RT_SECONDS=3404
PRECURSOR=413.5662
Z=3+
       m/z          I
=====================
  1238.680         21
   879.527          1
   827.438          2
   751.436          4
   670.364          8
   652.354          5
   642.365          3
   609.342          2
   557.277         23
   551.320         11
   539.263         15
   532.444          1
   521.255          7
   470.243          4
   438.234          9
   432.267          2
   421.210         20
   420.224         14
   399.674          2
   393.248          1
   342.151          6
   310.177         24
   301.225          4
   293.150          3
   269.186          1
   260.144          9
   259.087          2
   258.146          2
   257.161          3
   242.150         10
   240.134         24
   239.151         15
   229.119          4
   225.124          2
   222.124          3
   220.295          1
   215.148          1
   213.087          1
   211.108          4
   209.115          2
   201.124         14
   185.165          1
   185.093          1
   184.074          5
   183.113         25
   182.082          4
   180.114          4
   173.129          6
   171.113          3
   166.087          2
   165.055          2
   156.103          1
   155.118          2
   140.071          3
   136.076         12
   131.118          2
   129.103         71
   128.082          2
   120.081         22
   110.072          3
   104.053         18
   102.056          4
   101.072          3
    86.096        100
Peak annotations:
y1: 182.082
y2: 310.177
y3: 438.234
y4: 551.320
y6: 751.436
y7: 879.527
b2: 229.119
y2-17: 293.150
y3-18: 420.224
y3-17: 421.210
b2-18: 211.108
b3-18: 342.151
b4-18: 470.243
b5-18: 557.277
b6-18: 670.364
a1: 102.056
a2: 201.124
precursor: 1238.680
internal-IQ: 242.150
internal-QK: 257.161
internal-MK: 260.144
Imm-L/I: 86.096
Imm-Q: 101.072
Imm-M: 104.053
Imm-Y: 136.076
Suggested sequence: EVMKSIIQKY [high]
Modified residues: none; Formula: C56H95N13O16S; Calculated mass: 1237.6740 Da; Mass error: +2.2 ppm; Share of listed intensity explained: 57%; Bond coverage: 7 of 9; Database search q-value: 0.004; Organism: Homo sapiens; Measured neutral mass: 1237.677 Da

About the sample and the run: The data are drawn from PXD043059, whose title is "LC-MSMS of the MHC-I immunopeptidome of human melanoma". Species of origin: Homo sapiens. Experimental condition: extract: MHC class I immunoprecipitated peptides. The experiment did not involve protease digestion of the sample. Spectra from orbitrap.